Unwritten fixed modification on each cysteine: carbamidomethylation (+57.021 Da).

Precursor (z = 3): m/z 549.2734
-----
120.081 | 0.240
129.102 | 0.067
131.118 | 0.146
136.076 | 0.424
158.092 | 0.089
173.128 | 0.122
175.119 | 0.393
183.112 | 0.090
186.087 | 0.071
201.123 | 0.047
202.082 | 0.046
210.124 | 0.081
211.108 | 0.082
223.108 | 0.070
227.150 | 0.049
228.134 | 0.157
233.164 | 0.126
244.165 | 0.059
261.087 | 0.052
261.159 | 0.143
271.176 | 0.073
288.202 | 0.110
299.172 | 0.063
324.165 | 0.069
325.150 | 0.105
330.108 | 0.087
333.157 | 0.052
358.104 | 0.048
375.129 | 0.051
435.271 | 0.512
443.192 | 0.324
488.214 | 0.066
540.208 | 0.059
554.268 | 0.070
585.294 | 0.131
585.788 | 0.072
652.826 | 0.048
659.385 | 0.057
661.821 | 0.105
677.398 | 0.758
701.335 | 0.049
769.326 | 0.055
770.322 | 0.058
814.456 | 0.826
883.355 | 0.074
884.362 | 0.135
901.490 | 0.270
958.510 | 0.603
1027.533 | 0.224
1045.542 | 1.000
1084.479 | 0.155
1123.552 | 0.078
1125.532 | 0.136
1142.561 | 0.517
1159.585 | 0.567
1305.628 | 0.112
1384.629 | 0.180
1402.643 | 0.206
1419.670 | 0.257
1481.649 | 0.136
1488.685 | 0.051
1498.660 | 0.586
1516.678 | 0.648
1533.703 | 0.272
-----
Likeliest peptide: unassigned
Neutral mass: 1644.798 Da

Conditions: Organism of origin: Flavobacterium johnsoniae. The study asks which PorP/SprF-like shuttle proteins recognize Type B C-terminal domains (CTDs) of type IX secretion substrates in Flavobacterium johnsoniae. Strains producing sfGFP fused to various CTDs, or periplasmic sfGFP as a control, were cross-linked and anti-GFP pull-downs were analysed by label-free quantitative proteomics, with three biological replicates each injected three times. Digestion enzyme: trypsin. Measured on Q Exactive Plus. Multiply charged fragments may be listed at their singly charged m/z, since the data were charge-deconvoluted.